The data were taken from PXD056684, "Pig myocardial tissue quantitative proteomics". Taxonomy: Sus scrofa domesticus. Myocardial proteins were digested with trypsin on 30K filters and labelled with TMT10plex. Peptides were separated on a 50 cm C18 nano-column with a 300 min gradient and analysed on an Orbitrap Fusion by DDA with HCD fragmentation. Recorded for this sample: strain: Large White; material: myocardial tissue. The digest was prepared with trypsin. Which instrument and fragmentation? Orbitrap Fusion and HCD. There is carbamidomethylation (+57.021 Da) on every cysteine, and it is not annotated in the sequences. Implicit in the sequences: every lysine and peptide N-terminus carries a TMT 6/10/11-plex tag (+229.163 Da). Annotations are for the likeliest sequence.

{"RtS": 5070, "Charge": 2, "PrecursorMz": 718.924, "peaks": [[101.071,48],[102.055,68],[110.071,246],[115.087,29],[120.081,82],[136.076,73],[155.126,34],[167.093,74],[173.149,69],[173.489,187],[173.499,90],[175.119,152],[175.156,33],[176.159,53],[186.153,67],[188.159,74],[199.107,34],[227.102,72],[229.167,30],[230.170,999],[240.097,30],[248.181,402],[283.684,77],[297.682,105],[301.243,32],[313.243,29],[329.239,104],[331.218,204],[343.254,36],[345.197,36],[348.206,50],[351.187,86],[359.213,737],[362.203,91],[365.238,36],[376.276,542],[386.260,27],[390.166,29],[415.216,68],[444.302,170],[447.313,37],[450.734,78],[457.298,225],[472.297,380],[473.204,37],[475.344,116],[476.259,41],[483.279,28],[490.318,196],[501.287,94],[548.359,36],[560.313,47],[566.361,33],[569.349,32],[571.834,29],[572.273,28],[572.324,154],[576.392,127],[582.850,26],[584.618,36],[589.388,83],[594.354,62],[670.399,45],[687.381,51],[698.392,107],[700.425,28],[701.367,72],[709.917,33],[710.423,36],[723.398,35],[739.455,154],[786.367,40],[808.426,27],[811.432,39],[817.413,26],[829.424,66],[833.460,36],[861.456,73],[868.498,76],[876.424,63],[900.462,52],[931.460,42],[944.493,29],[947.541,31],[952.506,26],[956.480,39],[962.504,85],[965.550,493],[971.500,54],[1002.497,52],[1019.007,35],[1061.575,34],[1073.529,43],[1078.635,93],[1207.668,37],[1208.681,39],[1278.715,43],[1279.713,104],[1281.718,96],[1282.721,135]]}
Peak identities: 102.055: E immonium, 136.076: Y immonium, 230.170: whole tag, 331.218: a1, 359.213: b1, 376.276: y1, 390.166: int(PEY), 444.302: a2, 472.297: b2, 475.344: y2, 483.279: y6++, 569.349: b3, 576.392: y3, 670.399: a4, 698.392: b4, 709.917: prec-H2O++, 710.423: prec-H2O++ isotope, 739.455: y4, 833.460: a5, 861.456: b5, 868.498: y5, 944.493: b6-H2O, 947.541: y6-H2O, 962.504: b6, 965.550: y6, 1061.575: b7, 1078.635: y7
Best candidate: ELPEYTVK
Est. probability: 0.99
Lower-ranked matches: none in contention
Mods: only the fixed ones; Molecular formula: C61[13C]8H111N11[15N]2O19; Calculated mass: 1435.8328 Da; Explained intensity: 49%; Cleavages seen: 7 of 7